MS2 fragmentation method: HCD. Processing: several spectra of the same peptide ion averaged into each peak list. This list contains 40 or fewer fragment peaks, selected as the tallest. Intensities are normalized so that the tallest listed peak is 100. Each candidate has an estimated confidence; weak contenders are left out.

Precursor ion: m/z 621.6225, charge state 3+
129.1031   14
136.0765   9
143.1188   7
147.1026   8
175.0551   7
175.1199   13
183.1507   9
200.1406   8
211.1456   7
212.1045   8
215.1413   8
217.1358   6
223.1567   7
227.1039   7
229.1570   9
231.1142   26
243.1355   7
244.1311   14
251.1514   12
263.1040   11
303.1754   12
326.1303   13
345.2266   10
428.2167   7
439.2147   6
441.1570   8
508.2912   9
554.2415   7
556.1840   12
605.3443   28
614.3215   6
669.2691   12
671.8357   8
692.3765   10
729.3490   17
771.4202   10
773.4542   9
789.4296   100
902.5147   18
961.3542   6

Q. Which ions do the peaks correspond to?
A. 789.4296 (y7); 605.3443 (y5); 231.1142 (a2); 902.5147 (y8); 729.3490 (y13++); 326.1303 (int. GMH); 175.1199 (y1); 303.1754 (y5++); 251.1514 (int. HL); 263.1040 (int. FD); 771.4202 (y7-H2O); 345.2266 (y3); 692.3765 (y6); 508.2912 (y4); 183.1507 (int. LP-CO); 136.0765 (Y immonium); 671.8357 (y12++); 441.1570 (int. DGMH); 211.1456 (int. LP); 223.1567 (int. HL-CO); 614.3215 (y11++); 961.3542 (b8); 439.2147 (int. GMHL)

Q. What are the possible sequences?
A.
1) Q(-17.03)FFDDGMHLPSPYGIR | 0.99

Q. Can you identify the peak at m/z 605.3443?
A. Peak m/z 605.3443 -> y5: the last 5 residues (PYGIR), charge 1+.

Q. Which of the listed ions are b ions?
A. b8.